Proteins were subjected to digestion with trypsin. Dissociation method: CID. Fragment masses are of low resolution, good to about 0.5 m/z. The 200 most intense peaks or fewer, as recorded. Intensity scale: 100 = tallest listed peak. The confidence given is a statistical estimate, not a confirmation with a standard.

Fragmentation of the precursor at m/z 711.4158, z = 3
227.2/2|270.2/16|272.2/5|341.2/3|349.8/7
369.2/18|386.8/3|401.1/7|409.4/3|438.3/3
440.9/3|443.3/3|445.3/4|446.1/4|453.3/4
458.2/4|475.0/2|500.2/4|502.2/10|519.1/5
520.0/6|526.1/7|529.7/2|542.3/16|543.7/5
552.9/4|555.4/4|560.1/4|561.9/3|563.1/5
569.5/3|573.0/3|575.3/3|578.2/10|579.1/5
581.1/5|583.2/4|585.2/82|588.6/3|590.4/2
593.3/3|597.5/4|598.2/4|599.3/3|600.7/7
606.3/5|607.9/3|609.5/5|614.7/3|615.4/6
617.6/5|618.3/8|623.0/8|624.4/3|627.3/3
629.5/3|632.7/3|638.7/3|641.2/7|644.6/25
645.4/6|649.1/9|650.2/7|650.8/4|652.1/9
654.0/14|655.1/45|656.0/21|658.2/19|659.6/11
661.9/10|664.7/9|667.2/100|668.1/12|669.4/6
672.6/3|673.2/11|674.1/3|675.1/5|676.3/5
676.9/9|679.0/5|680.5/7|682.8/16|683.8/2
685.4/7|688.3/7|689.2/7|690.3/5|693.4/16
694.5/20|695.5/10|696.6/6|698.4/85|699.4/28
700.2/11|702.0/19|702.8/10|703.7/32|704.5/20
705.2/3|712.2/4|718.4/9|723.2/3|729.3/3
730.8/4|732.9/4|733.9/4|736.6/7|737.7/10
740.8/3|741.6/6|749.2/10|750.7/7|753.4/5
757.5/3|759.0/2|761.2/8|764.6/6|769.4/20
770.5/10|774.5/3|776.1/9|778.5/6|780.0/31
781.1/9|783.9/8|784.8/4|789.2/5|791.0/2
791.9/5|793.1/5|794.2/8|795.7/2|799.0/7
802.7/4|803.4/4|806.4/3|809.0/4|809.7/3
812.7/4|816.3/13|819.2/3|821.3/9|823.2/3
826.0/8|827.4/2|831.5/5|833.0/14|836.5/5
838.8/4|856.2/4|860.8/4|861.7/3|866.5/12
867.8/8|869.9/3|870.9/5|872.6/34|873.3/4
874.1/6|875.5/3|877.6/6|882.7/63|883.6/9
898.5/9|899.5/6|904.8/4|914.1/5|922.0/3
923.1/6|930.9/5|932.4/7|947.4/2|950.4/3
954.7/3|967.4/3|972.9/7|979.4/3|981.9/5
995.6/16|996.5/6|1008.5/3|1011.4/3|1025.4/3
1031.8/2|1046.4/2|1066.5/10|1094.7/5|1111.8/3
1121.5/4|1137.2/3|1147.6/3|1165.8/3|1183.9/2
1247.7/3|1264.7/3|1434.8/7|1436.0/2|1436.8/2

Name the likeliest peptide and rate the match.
{"GLVVPSALVTAILEAPVTEPR": "99%"}

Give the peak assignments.
b3 (270.2), y2 (272.2), b4 (369.2), y3 (401.1), y4 (502.2), b7 (624.4), y12(2+) (649.1), b14(2+) (682.8), y6 (698.4), y6 13C (699.4), b15(2+) (718.4), y7 (769.4), y7 13C (770.5), b17(2+) (816.3), b9 (836.5), b18(2+) (866.5), y17(2+) (882.7), y8 (898.5), y8 13C (899.5), b11 (1008.5), y9 (1011.4), b15 (1434.8)

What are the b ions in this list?
b3, b4, b7, b9, b11, b14, b15, b17 and b18.

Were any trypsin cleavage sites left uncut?
Count: 0.

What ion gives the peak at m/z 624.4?
That's b7 at m/z 624.4, in other words the first 7 residues (GLVVPSA), charge 1+.

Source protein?
Vacuolar protein sorting-associated protein 52 homolog (Vps52, Q8C754), residues 174 to 194.